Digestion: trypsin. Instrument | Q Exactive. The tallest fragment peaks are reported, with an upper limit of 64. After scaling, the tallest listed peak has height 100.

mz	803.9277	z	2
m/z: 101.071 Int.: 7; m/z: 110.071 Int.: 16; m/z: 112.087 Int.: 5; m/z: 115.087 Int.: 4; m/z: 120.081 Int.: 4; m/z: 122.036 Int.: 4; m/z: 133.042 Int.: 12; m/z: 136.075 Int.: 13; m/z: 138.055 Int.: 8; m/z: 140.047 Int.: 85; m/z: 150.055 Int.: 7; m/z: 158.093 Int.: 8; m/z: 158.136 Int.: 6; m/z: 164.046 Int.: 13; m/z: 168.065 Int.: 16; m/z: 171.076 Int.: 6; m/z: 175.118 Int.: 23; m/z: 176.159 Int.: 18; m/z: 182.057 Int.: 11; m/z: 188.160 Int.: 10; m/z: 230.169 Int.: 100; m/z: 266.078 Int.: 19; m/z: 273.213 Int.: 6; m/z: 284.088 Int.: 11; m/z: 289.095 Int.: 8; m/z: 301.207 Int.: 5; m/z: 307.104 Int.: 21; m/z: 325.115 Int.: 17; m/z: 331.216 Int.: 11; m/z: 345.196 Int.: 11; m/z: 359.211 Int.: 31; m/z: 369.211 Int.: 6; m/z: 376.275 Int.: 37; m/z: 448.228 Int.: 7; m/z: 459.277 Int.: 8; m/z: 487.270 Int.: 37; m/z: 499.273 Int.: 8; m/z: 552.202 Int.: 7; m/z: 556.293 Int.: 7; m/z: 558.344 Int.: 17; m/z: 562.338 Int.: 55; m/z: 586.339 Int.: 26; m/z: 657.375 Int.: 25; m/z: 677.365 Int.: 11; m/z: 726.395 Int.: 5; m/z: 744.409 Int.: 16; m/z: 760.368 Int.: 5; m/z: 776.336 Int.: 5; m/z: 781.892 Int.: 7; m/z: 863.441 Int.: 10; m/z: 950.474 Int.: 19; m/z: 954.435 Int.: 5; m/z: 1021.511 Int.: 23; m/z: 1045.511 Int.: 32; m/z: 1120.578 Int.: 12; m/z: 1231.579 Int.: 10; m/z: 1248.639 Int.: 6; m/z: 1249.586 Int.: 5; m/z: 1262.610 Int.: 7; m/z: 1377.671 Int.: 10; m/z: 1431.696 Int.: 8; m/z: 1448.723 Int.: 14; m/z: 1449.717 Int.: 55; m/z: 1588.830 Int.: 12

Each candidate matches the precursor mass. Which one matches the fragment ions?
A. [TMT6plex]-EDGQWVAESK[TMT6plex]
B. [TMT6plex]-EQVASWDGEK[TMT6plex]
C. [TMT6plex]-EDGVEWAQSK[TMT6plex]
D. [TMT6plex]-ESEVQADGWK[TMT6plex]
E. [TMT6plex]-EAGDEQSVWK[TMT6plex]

(B)
Matched b and y ions by option: 4 for A, 15 for B, 4 for C, 5 for D and 7 for E.

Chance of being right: 99%
Peak identities: 376.28 y1 | 562.34 y3 | 677.37 y4 | 863.44 y5 | 950.47 y6 | 1021.51 y7 | 1120.58 y8 | 1248.64 y9 | 359.21 b1 | 487.27 b2 | 586.34 b3 | 657.38 b4 | 744.41 b5 | 1045.51 b7 | 1231.58 b9 | 726.40 b5-H2O | 331.22 a1 | 459.28 a2 | 558.34 a3 | 101.07 imm Q | 230.17 intact tag